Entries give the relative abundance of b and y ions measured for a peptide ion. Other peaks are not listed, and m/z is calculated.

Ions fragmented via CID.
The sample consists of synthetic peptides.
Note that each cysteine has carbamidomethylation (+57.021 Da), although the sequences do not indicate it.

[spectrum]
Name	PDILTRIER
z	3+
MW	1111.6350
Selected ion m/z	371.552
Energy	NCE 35
#Mass	abundance	Ion
508.30	1.00	y8^2+
450.78	0.69	y7^2+
394.24	0.20	y6^2+
213.09	0.10	b2
337.70	0.05	y5^2+
175.12	0.03	y1
326.17	0.02	b3
348.71	0.01	b6^2+
417.25	0.01	y3
469.77	0.01	b8^2+

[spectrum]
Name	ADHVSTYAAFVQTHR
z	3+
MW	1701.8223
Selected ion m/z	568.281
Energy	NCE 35
#Mass	abundance	Ion
640.35	1.00	y5
541.28	0.82	y4
690.36	0.70	y12^2+
324.13	0.43	b3
787.42	0.34	y6
916.42	0.32	b9
413.23	0.29	y3
423.20	0.21	b4
394.21	0.20	y6^2+
696.33	0.20	b13^2+
758.89	0.20	y13^2+
429.73	0.16	y7^2+
546.78	0.16	y9^2+
845.38	0.16	b8
306.14	0.14	b6^2+
532.25	0.14	b10^2+
312.18	0.12	y2
858.46	0.12	y7
1063.48	0.12	b10
175.12	0.11	y1
320.68	0.11	y5^2+
458.71	0.11	b9^2+
774.34	0.11	b7
465.25	0.09	y8^2+
597.31	0.09	y10^2+
645.81	0.09	b12^2+
510.23	0.07	b5
764.86	0.07	b14^2+
581.78	0.05	b11^2+
271.15	0.04	y4^2+
611.28	0.04	b6
929.50	0.04	y8
207.12	0.02	y3^2+

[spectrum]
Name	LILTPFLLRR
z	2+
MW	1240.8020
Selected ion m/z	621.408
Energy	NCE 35
#Mass	abundance	Ion
801.51	1.00	y6
508.32	0.87	y8^2+
1067.70	0.84	b9
401.26	0.61	y6^2+
451.78	0.42	y7^2+
227.18	0.37	b2
564.87	0.32	y9^2+
557.39	0.26	y4
1015.64	0.26	y8
902.56	0.24	y7
340.26	0.21	b3
441.31	0.18	b4
534.35	0.16	b9^2+
331.22	0.11	y2
444.30	0.11	y3
685.43	0.11	b6
704.46	0.11	y5
175.12	0.08	y1
538.36	0.08	b5
798.51	0.08	b7
911.60	0.08	b8

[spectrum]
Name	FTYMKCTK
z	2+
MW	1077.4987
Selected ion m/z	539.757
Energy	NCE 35
#Mass	abundance	Ion
416.18	1.00	b6^2+
830.39	1.00	y6
466.22	0.63	y7^2+
667.33	0.49	y5
831.35	0.40	b6
408.19	0.30	y3
249.12	0.16	b2
932.40	0.11	b7
412.19	0.09	b3
931.44	0.09	y7
248.16	0.03	y2
543.23	0.02	b4
671.32	0.02	b5
334.17	0.01	y5^2+

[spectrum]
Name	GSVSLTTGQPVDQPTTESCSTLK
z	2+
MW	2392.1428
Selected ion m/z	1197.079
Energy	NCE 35
#Mass	abundance	Ion
1562.74	1.00	y14
1123.53	0.55	y10
1125.05	0.36	y21^2+
1366.62	0.22	y12
1251.59	0.17	y11
1367.68	0.15	b14
1747.82	0.12	y16
1270.63	0.11	b13
695.34	0.09	y6
831.42	0.09	b9
1142.57	0.09	b12
925.43	0.06	y8
1027.54	0.06	b11
1848.86	0.06	y17
975.46	0.05	y18^2+
824.38	0.04	y7
1032.00	0.04	y19^2+
1075.52	0.04	y20^2+
1949.91	0.04	y18
1698.82	0.03	b17
608.31	0.02	y5
1026.48	0.02	y9
1465.68	0.02	y13
1690.80	0.02	y15
646.34	0.01	b7
703.36	0.01	b8
781.87	0.01	y14^2+
845.90	0.01	y15^2+
1468.73	0.01	b15

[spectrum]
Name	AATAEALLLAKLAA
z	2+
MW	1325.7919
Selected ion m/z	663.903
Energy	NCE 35
#Mass	abundance	Ion
619.38	1.00	b13^2+
583.86	0.38	b12^2+
527.32	0.28	b11^2+
1166.71	0.21	b12
925.54	0.13	b10
1053.63	0.10	b11
402.27	0.08	y4
854.50	0.07	b9
473.31	0.05	y5
741.41	0.05	b8
586.39	0.04	y6
628.33	0.04	b7
274.18	0.02	y3
515.25	0.02	b6
699.48	0.02	y7
812.56	0.02	y8
542.34	0.01	y11^2+